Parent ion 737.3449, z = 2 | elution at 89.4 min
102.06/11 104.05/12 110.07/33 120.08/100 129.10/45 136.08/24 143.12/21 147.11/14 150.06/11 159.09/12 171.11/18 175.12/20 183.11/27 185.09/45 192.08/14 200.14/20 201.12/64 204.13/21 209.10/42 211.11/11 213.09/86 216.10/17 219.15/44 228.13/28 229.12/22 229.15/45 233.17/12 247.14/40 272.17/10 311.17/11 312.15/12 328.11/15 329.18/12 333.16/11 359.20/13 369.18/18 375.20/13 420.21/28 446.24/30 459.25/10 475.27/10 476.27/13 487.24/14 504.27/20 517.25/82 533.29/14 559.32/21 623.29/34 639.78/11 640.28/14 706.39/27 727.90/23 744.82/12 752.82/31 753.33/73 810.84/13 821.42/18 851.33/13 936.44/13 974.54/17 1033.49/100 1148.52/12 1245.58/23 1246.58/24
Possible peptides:
1. EVPDPDDFISSPR (0.99)
Chemical formula: C64H96N16O24
Error: -2.1 ppm
Intensity explained: 40%
Protein match: Calx-beta domain-containing protein (NEMVEDRAFT_v1g246781, A7SQL7)
Protein positions: 341-353
Measured neutral mass: 1472.675 Da
Stretches of unproven order: E1-V2
Marked peaks:
a1 102.06
imm F 120.08
y1 175.12
a2 201.12
b2-H2O 211.11
b2 229.12
y2 272.17
int(VPD) 312.15
int(DPD) 328.11
y3 359.20
y4 446.24
y9^2+ 517.25
y5 559.32
y11^2+ 623.29
y6 706.39
y7 821.42
y8 936.44
y9 1033.49
y10 1148.52
y11 1245.58
y11 iso1 1246.58

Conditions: The sample comes from Nematostella vectensis. Digestion of the proteins employed trypsin. Tandem mass spectra were obtained on Q Exactive by means of HCD fragmentation.